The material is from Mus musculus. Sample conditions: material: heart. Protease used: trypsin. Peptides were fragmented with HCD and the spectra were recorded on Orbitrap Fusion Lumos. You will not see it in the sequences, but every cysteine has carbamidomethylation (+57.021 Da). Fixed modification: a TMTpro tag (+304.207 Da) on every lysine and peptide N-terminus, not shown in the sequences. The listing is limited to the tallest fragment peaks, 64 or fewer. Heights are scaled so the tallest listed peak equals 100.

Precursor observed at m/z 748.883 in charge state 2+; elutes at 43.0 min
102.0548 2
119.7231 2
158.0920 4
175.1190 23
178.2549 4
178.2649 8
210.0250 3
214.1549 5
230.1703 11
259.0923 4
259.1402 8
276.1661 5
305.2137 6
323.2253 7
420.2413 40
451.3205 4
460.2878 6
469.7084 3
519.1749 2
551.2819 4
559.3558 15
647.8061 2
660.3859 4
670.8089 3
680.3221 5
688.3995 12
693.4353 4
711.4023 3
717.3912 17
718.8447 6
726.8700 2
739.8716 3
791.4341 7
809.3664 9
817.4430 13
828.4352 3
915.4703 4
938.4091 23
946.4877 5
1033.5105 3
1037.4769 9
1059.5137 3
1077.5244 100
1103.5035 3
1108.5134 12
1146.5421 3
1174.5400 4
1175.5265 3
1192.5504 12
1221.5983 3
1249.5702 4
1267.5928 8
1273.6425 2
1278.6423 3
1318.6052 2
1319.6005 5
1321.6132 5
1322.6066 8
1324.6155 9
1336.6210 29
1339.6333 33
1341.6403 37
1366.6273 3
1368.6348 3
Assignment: N[Deamidated]MEEEVAITR (prob. 99%)
Molecular formula: C56[13C]7H106N14[15N]2O23S; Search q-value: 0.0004; From protein: 2-oxoglutarate dehydrogenase complex component E1 (Ogdh, Q60597); Protein positions: 920-929; Organism: Mus musculus; Measured neutral mass: 1495.751 Da; Order not fixed by the main ion series: none
Peak assignments: y9 (1077.5244) | b1 (420.2413) | y1 (175.1190) | b5 (938.4091) | y5 (559.3558) | y7 (817.4430) | y6 (688.3995) | b7 (1108.5134) | b6 (1037.4769) | b4 (809.3664) | y2-17 (259.1402) | y4 (460.2878) | cleaved tag (305.2137) | b3 (680.3221) | y8 (946.4877) | y2 (276.1661) | b2 (551.2819) | y1-17 (158.0920) | int(EE) (259.0923) | p-18(2+) (739.8716) | b8 (1221.5983) | y9-18 (1059.5137) | immonium E (102.0548) | int(MEEE) (519.1749)